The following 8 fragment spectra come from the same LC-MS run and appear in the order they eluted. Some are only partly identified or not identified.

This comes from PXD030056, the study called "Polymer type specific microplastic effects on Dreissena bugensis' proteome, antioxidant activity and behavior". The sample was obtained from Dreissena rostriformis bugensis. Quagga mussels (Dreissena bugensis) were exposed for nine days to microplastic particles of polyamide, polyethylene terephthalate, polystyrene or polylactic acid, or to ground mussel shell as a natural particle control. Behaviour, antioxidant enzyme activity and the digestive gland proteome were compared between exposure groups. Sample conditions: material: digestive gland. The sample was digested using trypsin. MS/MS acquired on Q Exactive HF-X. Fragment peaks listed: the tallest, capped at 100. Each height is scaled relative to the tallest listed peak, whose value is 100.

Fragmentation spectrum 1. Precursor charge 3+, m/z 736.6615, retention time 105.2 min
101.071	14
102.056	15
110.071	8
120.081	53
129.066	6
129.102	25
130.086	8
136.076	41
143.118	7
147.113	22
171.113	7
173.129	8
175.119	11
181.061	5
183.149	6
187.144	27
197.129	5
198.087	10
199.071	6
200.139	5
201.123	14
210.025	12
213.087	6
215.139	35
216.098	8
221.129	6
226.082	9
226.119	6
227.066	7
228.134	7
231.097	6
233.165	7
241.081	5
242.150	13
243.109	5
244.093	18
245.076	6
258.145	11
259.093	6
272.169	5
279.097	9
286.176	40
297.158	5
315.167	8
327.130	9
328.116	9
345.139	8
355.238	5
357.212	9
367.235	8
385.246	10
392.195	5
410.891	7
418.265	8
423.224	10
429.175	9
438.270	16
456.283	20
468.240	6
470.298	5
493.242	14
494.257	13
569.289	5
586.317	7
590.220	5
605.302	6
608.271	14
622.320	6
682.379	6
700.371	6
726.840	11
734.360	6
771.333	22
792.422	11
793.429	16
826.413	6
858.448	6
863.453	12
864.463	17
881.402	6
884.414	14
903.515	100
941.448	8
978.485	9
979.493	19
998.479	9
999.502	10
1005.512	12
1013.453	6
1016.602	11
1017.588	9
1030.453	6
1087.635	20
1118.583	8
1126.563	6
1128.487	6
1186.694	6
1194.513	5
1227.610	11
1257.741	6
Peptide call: ISNITEEEYDELFDTNM[Oxidation]K with an M+1 precursor
Estimated confidence: 0.90
Other possibilities: none
Protein: Ketoreductase domain-containing protein (DPMN_145135, A0A9D4IX74)
Fragment assignments:
mz,ion
147.113,y1 +K
771.333,y6
884.414,y7 +L
1013.453,y8 +E
1128.487,y9 +D
201.123,b2 +IS
315.167,b3 +N
1194.513,b10
129.102,y1-H2O
130.086,y1-NH3
297.158,b3-H2O
173.129,a2
102.056,imm. E
120.081,imm. F
136.076,imm. Y

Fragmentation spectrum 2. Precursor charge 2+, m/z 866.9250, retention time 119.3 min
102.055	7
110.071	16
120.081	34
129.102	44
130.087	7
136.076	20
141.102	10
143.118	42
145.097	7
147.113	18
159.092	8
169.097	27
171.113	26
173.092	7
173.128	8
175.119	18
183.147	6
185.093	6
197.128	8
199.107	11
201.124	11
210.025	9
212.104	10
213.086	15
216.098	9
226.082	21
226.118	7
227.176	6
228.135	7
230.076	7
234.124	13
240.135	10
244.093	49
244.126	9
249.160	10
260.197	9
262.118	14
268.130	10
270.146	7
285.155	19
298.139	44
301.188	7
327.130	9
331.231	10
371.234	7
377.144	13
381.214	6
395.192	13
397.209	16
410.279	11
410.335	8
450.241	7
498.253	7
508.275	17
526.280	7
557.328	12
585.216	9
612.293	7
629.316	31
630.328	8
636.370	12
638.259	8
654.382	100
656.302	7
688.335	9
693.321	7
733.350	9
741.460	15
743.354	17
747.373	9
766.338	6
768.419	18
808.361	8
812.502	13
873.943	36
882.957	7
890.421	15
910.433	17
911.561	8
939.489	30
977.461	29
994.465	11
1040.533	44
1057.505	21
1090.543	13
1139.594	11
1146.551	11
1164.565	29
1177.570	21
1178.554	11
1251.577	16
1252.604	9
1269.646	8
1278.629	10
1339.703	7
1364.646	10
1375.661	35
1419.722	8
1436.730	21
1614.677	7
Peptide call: ENIPTSLSFNPGNWR with an M+1 precursor
Estimated confidence: 0.99
Other possibilities: none
Protein: Cilia- and flagella-associated protein 43 (DPMN_165501, A0A9D4EW76)
Fragment assignments:
mz,ion
175.119,y1 +R
629.316,y5
743.354,y6 +N
890.421,y7 +F
977.461,y8 +S
1090.543,y9 +L
1177.570,y10 +S
1278.629,y11 +T
1375.661,y12 +P
688.335,y12^2
244.093,b2 +EN
612.293,y5-NH3
226.082,b2-H2O
102.055,a1
216.098,a2
120.081,imm. F
159.092,imm. W

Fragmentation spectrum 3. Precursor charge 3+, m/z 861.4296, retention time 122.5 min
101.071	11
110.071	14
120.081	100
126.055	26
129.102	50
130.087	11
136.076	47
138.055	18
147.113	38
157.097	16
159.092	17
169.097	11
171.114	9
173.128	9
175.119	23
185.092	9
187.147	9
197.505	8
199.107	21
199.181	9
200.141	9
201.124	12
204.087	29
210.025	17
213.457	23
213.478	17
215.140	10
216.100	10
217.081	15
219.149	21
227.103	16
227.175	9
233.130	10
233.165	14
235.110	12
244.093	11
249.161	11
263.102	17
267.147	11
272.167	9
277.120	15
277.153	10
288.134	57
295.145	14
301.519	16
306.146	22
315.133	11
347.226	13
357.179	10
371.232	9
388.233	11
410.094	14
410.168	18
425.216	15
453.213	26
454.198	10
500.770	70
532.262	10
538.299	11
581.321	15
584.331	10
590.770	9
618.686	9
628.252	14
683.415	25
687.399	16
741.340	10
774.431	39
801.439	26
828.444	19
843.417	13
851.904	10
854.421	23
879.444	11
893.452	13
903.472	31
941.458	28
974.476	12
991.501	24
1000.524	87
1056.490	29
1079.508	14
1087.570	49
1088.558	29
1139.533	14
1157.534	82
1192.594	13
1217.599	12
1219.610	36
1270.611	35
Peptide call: LKESE[Methyl]NLYLDFESPDTANELLK
Estimated confidence: 0.30
Other possibilities: LKE[Methyl]SENLYLDFESPDTANELLK (confidence 0.05)
The peaks do not settle the modification site.
Fragment assignments, assuming the first:
mz,ion
147.113,y1 +K
187.147,y3^2 +LL
687.399,y6 +ANE
903.472,y8 +DT
1000.524,y9 +P
500.770,y9^2
1087.570,y10 +S
371.232,b3 +LKE
828.444,b7
991.501,b8 +Y
1219.610,b10 +LD
129.102,y1-H2O
130.087,y1-NH3
974.476,b8-NH3
357.179,internal-NEL
628.252,internal-PDTANE
120.081,imm. F
136.076,imm. Y

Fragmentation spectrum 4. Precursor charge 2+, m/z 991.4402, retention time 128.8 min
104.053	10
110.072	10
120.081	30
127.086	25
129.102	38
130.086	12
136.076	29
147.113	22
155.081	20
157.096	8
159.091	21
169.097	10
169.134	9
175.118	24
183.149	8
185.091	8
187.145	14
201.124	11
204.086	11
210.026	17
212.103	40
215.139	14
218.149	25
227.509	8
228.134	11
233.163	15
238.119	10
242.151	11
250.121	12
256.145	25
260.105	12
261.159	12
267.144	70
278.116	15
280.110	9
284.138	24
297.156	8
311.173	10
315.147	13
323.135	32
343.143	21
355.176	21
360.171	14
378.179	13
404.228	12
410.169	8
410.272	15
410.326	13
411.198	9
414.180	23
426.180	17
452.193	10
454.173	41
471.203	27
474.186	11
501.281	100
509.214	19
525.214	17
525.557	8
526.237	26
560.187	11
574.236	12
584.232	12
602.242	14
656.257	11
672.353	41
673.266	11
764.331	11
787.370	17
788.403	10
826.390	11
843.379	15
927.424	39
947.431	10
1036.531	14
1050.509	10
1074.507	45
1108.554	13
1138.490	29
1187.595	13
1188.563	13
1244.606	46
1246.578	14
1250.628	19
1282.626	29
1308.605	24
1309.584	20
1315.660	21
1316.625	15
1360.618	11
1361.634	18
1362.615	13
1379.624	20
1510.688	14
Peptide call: GPGMQMAGIFGM[Oxidation]DGNPWAK with an M+1 precursor
Estimated confidence: 0.99
Other possibilities: none
Protein: Profilin (DPMN_127932, A0A9D4GZW4)
Fragment assignments:
mz,ion
147.113,y1 +K
218.149,y2 +A
404.228,y3 +W
501.281,y4 +P
672.353,y6 +GN
787.370,y7 +D
1138.490,y10 +FGM[Oxidation]
1308.605,y12 +GI
1379.624,y13 +A
1510.688,y14 +M
155.081,b2 +GP
212.103,b3 +G
343.143,b4 +M
471.203,b5 +Q
602.242,b6 +M
843.379,b9 +AGI
129.102,y1-H2O
130.086,y1-NH3
201.124,y2-NH3
1244.606,y12-CH4SO
1361.634,y13-H2O
1362.615,y13-NH3
454.173,b5-NH3
584.232,b6-H2O
656.257,b7-NH3
127.086,a2
315.147,a4
242.151,internal-AGI
260.105,internal-MAG
355.176,internal-PWA
414.180,internal-PGMQ
104.053,imm. M
120.081,imm. F
159.091,imm. W

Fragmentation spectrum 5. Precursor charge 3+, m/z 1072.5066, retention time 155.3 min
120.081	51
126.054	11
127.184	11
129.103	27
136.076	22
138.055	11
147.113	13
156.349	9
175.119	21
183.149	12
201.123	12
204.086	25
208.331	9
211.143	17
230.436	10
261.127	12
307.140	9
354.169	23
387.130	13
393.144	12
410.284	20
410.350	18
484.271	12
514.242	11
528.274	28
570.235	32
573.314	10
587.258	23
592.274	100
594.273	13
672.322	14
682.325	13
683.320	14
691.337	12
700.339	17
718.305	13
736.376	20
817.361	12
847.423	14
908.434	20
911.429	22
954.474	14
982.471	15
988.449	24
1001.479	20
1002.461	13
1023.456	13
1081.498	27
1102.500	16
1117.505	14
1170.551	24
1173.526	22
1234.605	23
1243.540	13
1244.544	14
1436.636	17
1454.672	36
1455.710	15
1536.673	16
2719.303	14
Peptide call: QAC[Carbamidomethyl]QVIPDWLDNYAQGAISTAGYVPM[Oxidation]NSK with an M+2 precursor
Estimated confidence: 0.80
Other possibilities: QAC[Carbamidomethyl]QVIPDWLDNYAQGAISTAGYVP[Oxidation]MNSK with an M+2 precursor (confidence 0.05)
The peaks do not settle the modification site.
Protein: RNA helicase (DPMN_105108, A0A9D4HE82)
Fragment assignments, assuming the first:
mz,ion
147.113,y1 +K
592.274,y5
691.337,y6 +V
911.429,y8 +GY
982.471,y9 +A
1170.551,y11 +ST
587.258,b5
700.339,b6 +I
2719.303,b25
129.103,y1-H2O
528.274,y5-CH4SO
570.235,b5-NH3
682.325,b6-H2O
683.320,b6-NH3
1081.498,b9-NH3
393.144,internal-DNY
136.076,imm. Y

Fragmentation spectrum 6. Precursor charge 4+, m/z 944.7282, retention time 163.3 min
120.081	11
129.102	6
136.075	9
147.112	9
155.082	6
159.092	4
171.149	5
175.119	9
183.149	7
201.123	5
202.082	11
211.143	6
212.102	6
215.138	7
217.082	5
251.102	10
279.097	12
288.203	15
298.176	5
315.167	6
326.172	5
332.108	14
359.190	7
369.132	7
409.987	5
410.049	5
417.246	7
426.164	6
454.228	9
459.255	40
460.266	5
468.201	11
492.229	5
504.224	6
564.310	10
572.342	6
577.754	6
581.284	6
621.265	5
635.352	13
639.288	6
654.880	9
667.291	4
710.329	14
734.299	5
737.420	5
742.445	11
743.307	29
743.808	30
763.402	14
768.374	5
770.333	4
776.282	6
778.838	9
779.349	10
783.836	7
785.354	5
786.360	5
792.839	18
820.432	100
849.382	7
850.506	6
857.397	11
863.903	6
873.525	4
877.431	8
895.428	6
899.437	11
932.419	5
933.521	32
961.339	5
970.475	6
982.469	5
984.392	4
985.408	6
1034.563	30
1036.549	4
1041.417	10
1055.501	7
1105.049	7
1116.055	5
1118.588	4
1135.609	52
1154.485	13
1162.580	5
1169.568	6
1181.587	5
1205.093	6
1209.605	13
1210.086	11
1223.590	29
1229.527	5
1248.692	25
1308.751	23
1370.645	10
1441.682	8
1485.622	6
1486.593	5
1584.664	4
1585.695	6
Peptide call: VVADSAASDAVPLPNC[Carbamidomethyl]SDSNWGPGVPLDQLGLIPSQK with an M+1 precursor
Estimated confidence: 0.50
Other possibilities: VVADSAASDAVPLPNC[Carbamidomethyl]SDSN[Deamidated]WGPGVPLDQLGLIPSQK (confidence 0.05)
A deamidated peptide is hard to tell from a heavier isotope of the unmodified one.
Fragment assignments, assuming the first:
mz,ion
147.112,y1 +K
459.255,y4 +PSQ
572.342,y5 +I
742.445,y7 +GL
1308.751,y12
654.880,y12^2
129.102,y1-H2O
454.228,b5-H2O
171.149,a2
159.092,imm. W

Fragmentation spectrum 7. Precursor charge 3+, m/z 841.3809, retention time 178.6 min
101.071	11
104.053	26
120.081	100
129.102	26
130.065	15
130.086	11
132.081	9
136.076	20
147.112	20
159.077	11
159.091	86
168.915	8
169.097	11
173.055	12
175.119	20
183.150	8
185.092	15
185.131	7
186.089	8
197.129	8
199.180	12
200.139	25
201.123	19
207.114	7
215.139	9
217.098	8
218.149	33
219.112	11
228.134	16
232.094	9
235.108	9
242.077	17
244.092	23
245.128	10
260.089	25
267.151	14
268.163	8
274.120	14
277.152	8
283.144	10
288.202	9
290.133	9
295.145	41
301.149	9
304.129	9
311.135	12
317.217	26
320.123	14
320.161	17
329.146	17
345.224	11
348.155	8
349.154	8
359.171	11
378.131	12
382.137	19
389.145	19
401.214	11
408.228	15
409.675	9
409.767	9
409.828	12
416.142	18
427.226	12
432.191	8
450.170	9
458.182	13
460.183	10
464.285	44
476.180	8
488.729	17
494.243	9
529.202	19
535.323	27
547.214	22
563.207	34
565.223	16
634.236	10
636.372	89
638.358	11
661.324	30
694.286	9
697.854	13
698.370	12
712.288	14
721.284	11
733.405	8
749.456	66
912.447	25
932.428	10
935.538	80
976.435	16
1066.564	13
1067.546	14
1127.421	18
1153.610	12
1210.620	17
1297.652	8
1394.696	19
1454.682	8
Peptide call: DGSFSAFGDQDPSGSMWLTAFVAK with an M+1 precursor
Estimated confidence: 0.99
Other possibilities: none
Fragment assignments:
mz,ion
147.112,y1 +K
218.149,y2 +A
317.217,y3 +V
464.285,y4 +F
535.323,y5 +A
268.163,y5^2
636.372,y6 +T
749.456,y7 +L
935.538,y8 +W
1066.564,y9 +M
1153.610,y10 +S
1210.620,y11 +G
1297.652,y12 +S
1394.696,y13 +P
697.854,y13^2
173.055,b2 +DG
260.089,b3 +S
565.223,b6 +FSA
712.288,b7 +F
1127.421,b11
129.102,y1-H2O
130.086,y1-NH3
200.139,y2-H2O
201.123,y2-NH3
242.077,b3-H2O
389.145,b4-H2O
476.180,b5-H2O
547.214,b6-H2O
694.286,b7-H2O
232.094,a3
159.077,internal-SA
185.092,internal-PS
197.129,internal-LT-H2O
207.114,internal-SF-CO
215.139,internal-LT
217.098,internal-SF-H2O
219.112,internal-AF
235.108,internal-SF
244.092,internal-DQ
320.123,internal-FGD
320.161,internal-TAF
329.146,internal-PSGS
401.214,internal-WLT
416.142,internal-GDQD
460.183,internal-PSGSM
101.071,imm. Q
104.053,imm. M
120.081,imm. F
159.091,imm. W

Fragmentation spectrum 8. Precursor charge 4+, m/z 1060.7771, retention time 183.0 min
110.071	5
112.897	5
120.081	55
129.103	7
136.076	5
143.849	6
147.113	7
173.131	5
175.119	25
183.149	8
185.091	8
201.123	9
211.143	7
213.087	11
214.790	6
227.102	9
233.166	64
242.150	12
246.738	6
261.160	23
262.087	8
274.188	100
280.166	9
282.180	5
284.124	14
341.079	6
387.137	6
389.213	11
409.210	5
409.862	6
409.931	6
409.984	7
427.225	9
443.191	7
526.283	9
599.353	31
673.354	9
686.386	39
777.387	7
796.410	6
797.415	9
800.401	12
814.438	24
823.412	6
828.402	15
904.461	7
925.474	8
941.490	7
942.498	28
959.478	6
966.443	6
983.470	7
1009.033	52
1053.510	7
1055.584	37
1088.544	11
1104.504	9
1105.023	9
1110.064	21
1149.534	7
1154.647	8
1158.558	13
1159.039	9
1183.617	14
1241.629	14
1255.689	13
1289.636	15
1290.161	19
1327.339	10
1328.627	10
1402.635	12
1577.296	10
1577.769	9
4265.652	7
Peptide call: FLGPEIFFHPEFSNPDFTTPISEVVDTVIQQSPIDVR with a sodium ion in place of a proton (+21.982 Da) (unlocalised)
Estimated confidence: 0.40
Other possibilities: none
Fragment assignments:
mz,ion
175.119,y1 +R
274.188,y2 +V
389.213,y3 +D
599.353,y5 +PI
686.386,y6 +S
814.438,y7 +Q
942.498,y8 +Q
1055.584,y9 +I
1154.647,y10 +V
1255.689,y11 +T
1009.033,y18^2
1110.064,y20^2 +TT
1183.617,y21^2 +F
1289.636,y23^2 +PD
1327.339,y35^3
261.160,b2 +FL
1088.544,b9
797.415,y7-NH3
925.474,y8-NH3
233.166,a2
183.149,internal-PI-CO
185.091,internal-SP
201.123,internal-IS
211.143,internal-PI
213.087,internal-PD
227.102,internal-PE
242.150,internal-IQ
284.124,internal-GPE
110.071,imm. H
120.081,imm. F